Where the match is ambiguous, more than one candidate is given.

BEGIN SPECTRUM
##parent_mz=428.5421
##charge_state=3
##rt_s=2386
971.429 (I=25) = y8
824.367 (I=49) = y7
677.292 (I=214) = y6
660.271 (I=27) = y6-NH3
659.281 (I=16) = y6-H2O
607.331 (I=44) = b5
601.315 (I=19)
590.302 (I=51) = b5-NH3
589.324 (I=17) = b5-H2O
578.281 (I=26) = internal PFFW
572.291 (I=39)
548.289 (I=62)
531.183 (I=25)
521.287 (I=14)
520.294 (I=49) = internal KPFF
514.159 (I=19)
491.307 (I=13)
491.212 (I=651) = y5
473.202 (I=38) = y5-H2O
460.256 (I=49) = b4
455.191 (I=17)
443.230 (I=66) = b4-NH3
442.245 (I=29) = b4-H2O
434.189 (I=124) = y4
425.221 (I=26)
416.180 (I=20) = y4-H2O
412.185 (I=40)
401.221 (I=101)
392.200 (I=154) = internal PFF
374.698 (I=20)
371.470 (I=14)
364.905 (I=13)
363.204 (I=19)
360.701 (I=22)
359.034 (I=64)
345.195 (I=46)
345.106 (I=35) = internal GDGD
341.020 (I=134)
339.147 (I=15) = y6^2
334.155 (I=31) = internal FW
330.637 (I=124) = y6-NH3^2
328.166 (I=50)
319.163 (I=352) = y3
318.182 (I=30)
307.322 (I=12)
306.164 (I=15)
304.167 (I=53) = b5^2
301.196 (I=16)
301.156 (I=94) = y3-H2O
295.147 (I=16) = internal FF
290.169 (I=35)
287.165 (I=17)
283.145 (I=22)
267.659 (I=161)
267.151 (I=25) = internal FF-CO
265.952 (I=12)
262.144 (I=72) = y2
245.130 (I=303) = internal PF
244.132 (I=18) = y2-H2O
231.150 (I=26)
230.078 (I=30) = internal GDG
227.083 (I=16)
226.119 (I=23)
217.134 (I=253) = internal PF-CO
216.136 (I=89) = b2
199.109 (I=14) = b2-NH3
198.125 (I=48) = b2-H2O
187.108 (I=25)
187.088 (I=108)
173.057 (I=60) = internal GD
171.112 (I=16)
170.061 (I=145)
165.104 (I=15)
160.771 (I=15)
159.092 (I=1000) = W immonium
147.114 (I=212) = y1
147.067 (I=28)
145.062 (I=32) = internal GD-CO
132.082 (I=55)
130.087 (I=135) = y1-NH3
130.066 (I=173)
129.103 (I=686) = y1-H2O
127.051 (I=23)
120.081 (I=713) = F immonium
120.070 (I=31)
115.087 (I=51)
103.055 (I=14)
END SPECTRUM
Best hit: SKPFFWGDGDK (high)
Error: +4.8 ppm
Share of listed intensity explained: 77%
Bonds covered: 9 of 10

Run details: This sample is of Saccharomyces cerevisiae origin. Experimental condition: material: mitochondria; genotype: fmp40 deletion; method: Orbitrap Exploris 480, DDA positive mode. The protease here was trypsin. Fragmented by HCD.